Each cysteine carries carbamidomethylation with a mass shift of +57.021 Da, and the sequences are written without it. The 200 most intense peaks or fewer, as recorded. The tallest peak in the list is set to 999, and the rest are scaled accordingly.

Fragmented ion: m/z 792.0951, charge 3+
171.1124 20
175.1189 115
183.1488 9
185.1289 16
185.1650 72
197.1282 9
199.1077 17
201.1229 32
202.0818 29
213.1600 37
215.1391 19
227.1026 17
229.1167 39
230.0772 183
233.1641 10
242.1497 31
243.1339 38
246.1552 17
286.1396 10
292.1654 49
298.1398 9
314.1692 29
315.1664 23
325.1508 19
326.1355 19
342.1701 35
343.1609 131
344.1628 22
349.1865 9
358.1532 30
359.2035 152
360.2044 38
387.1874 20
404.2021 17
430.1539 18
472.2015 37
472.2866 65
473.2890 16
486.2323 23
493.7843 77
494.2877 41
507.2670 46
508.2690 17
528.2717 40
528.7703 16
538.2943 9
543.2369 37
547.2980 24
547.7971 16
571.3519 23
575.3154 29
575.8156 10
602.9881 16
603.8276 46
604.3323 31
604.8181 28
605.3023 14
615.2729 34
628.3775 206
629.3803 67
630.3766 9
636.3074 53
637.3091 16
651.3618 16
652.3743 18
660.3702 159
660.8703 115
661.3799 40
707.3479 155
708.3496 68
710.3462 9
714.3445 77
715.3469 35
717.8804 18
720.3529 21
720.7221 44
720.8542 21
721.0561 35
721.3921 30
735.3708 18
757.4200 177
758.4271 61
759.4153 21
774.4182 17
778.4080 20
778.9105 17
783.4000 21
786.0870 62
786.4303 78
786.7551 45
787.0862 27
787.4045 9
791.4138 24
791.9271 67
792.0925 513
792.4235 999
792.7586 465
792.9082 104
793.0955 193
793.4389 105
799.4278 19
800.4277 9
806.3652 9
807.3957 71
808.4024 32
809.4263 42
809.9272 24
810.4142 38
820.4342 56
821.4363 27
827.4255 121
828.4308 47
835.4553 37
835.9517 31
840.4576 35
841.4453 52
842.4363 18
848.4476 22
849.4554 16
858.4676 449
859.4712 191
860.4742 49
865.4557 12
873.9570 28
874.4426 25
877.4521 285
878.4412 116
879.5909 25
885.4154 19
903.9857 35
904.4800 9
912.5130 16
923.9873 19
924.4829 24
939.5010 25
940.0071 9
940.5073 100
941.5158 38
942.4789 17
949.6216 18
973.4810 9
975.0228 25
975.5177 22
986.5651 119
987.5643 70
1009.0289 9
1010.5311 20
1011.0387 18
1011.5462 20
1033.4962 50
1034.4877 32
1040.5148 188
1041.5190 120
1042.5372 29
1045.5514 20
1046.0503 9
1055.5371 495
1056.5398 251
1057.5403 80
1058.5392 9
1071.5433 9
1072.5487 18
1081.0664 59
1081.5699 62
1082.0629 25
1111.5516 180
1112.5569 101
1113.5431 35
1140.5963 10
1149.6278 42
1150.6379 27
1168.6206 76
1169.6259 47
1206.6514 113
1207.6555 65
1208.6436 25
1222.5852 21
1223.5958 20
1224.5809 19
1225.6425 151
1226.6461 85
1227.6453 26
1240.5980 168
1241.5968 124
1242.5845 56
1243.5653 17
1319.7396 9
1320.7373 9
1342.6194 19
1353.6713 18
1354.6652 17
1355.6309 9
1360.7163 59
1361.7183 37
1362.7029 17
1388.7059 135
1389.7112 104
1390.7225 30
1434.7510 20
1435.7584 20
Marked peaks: 175.1189 is y1 | 359.2035 is y3 | 472.2866 is y4 | 571.3519 is y5 | 628.3775 is y6 | 757.4200 is y7 | 858.4676 is y8 | 986.5651 is y9 | 493.7843 is y9^2+ | 1149.6278 is y10 | 575.3154 is y10^2+ | 1206.6514 is y11 | 603.8276 is y11^2+ | 1319.7396 is y12 | 660.3702 is y12^2+ | 1434.7510 is y13 | 717.8804 is y13^2+ | 774.4182 is y14^2+ | 720.7221 is y19^3+ | 486.2323 is b4 | 615.2729 is b5 | 714.3445 is b6 | 827.4255 is b7 | 940.5073 is b8 | 1055.5371 is b9 | 528.2717 is b9^2+ | 1168.6206 is b10 | 1225.6425 is b11 | 1388.7059 is b12 | 809.4263 is b14^2+ | 873.9570 is b15^2+ | 840.4576 is y8-H2O | 841.4453 is y8-NH3 | 651.3618 is y12-H2O^2+ | 799.4278 is a7 | 912.5130 is a8 | 1360.7163 is a12 | 786.0870 is precursor-H2O^3+ | 792.0925 is precursor^3+ | 171.1124 is IG internal | 185.1650 is VL-CO internal | 201.1229 is EV-CO internal | 213.1600 is VL internal | 229.1167 is EV internal | 286.1396 is DIG internal | 292.1654 is YK internal | 349.1865 is GYK internal | 387.1874 is TEGV internal | 360.2044 is y3 iso1 | 473.2890 is y4 iso1 | 494.2877 is y9^2+ iso1 | 528.7703 is b9^2+ iso1 | 575.8156 is y10^2+ iso1 | 604.3323 is y11^2+ iso1 | 629.3803 is y6 iso1 | 660.8703 is y12^2+ iso1 | 715.3469 is b6 iso1 | 721.0561 is y19^3+ iso1 | 721.3921 is y19^3+ iso2 | 758.4271 is y7 iso1 | 792.4235 is precursor^3+ iso1 | 792.7586 is precursor^3+ iso2 | 793.0955 is precursor^3+ iso3 | 800.4277 is a7 iso1 | 809.9272 is b14^2+ iso1 | 828.4308 is b7 iso1 | 859.4712 is y8 iso1 | 860.4742 is y8 iso2 | 941.5158 is b8 iso1 | 987.5643 is y9 iso1 | 1056.5398 is b9 iso1 | 1057.5403 is b9 iso2 | 1058.5392 is b9 iso3 | 1150.6379 is y10 iso1 | 1169.6259 is b10 iso1 | 1207.6555 is y11 iso1 | 1226.6461 is b11 iso1 | 1227.6453 is b11 iso2 | 1320.7373 is y12 iso1 | 1361.7183 is a12 iso1 | 1389.7112 is b12 iso1 | 1390.7225 is b12 iso2 | 1435.7584 is y13 iso1
Sequence: VDRDEVLLDIGYKTEGVIPSR
Probability: 0.99
Molecular formula: C104H172N28O35 | Precursor mass error: +4.0 ppm | Bond coverage: 17 of 20 | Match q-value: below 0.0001 | Organism: Frankia alni | Observed mass: 2373.263 Da
Another precursor seems to contribute: NDIEAYGIAEFNAR/2 at m/z 791.88, with 230.0772 is b2 | 246.1552 is y2 | 343.1609 is b3 | 472.2015 is b4 | 507.2670 is y4 | 543.2369 is b5 | 636.3074 is y5 | 707.3479 is y6 | 820.4342 is y7 | 877.4521 is y8 | 1040.5148 is y9 | 1111.5516 is y10 | 1240.5980 is y11 | 1353.6713 is y12

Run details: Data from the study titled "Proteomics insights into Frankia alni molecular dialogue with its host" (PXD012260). Source species: Frankia alni ACN14a. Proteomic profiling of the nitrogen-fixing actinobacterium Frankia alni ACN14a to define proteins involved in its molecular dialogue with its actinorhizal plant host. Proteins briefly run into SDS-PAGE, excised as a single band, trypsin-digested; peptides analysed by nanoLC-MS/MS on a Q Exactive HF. Sample conditions: strain: ACN14a. The enzyme used for digestion was trypsin.